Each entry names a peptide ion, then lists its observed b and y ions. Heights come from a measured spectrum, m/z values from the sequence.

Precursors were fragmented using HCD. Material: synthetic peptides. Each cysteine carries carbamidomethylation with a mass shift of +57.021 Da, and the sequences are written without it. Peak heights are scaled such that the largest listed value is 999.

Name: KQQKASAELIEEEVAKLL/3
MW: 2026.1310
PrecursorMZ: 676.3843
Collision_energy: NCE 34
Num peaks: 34
132.1019 246 y1
245.1860 415 y2
257.1608 169 b2
272.1969 21 y5++
292.6794 18 b5++
336.1954 30 b6++
371.7140 48 b7++
373.2809 633 y3
385.2194 252 b3
436.2352 400 b8++
444.3181 423 y4
492.7773 999 b9++
513.3143 177 b4
543.3865 188 y5
549.3193 270 b10++
584.3515 131 b5
613.8406 214 b11++
671.3835 128 b6
672.4291 140 y6
678.3619 257 b12++
742.4206 100 b7
742.8832 358 b13++
792.4174 129 b14++
801.4716 218 y7
827.9360 83 b15++
871.4632 285 b8
891.9835 65 b16++
930.5142 342 y8
948.5255 44 b17++
984.5472 365 b9
1043.5983 108 y9
1097.6313 142 b10
1156.6824 30 y10
1226.6740 28 b11

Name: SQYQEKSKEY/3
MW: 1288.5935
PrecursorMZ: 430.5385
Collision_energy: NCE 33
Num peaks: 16
182.0812 999 y1
216.0979 795 b2
311.1237 97 y2
327.6765 72 y5++
379.1612 64 b3
392.1978 43 y6++
439.2187 350 y3
456.2271 389 y7++
507.2198 16 b4
526.2507 511 y4
537.7587 938 y8++
601.7880 40 y9++
654.3457 463 y5
783.3883 610 y6
911.4469 210 y7
1074.5103 25 y8

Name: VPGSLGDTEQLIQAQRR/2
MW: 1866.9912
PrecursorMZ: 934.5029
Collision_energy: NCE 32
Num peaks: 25
175.1190 280 y1
197.1284 34 b2
341.1819 49 b4
454.2660 31 b5
459.2786 19 y3
506.8042 56 y8++
530.3157 27 y4
571.3254 21 y9++
621.8493 999 y10++
626.3144 131 b7
658.3743 40 y5
679.3628 38 y11++
707.8735 38 y12++
764.4155 41 y13++
771.4584 25 y6
807.9315 71 y14++
836.4423 385 y15++
884.9686 438 y16++
984.4633 31 b10
1012.6010 83 y8
1141.6437 22 y9
1242.6913 86 y10
1414.7397 27 y12
1527.8237 16 y13
1693.8867 59 b16

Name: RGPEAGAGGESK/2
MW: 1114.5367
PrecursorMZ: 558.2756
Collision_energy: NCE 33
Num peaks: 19
147.1128 440 y1
234.1448 951 y2
320.1641 37 b7++
348.6748 42 b8++
377.1855 44 b9++
420.2089 60 y4
440.2252 110 b4
477.2303 91 y5
485.2229 43 b11++
511.2623 59 b5
568.2838 77 b6
605.2889 43 y7
639.3209 193 b7
676.3260 76 y8
696.3423 172 b8
753.3638 320 b9
882.4064 999 b10
959.4429 97 y11
969.4385 285 b11

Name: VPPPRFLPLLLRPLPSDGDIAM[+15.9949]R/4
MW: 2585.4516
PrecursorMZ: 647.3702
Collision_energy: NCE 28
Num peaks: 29
175.1190 14 y1
197.1284 198 b2
253.6414 16 y4++
294.1812 8 b3
322.1544 8 y2
339.6656 9 y6++
393.1915 64 y3
404.2474 42 b7++
452.7738 8 b8++
489.2215 14 y9++
506.2755 45 y4
565.8578 5 b10++
593.9977 33 y16+++
621.3025 16 y5
678.3239 29 y6
728.8824 27 y13++
732.7489 8 y19+++
765.0999 57 y20+++
785.4245 47 y14++
793.3509 8 y7
797.4507 999 y21+++
805.5189 25 b14++
807.4875 22 b7
829.8017 175 y22+++
841.9666 20 y15++
880.3829 9 y8
890.4929 37 y16++
897.5613 8 b16++
1041.0990 18 b19++